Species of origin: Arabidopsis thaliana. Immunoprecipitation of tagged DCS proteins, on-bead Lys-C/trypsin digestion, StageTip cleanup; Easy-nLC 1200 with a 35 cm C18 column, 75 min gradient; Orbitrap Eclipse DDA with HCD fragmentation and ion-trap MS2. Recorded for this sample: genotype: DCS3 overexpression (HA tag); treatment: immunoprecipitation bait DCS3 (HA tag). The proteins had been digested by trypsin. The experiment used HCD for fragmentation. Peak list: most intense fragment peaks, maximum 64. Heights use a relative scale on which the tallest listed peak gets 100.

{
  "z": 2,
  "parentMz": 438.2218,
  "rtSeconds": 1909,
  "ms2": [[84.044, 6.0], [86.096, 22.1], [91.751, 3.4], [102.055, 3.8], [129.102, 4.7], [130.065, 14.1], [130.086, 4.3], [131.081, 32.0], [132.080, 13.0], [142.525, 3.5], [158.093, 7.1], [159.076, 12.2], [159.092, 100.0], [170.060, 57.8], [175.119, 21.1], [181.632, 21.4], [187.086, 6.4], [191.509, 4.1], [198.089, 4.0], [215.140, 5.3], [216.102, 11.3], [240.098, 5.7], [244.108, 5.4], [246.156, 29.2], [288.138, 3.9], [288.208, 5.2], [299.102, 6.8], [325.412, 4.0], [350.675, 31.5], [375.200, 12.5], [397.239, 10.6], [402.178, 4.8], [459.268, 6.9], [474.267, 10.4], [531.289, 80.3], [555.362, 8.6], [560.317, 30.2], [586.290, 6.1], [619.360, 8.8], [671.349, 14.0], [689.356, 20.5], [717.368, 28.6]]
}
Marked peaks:
175.119: y(1)
246.156: y(2)
375.200: y(3)
474.267: y(4)
531.289: y(5)
717.368: y(6)
159.076: b(2)
402.178: b(4)
158.093: y(1)-NH3
350.675: y(6)-NH3^2
131.081: a(2)
244.108: internal-WG
84.044: imm E-H2O
102.055: imm E
159.092: imm W
Top candidate: SAWGVEAR
Confidence in the match: 99%
PTMs: none
Precursor error: -0.8 ppm
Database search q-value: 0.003
Observed mass: 874.429 Da
Stretches of unproven order: S1-A2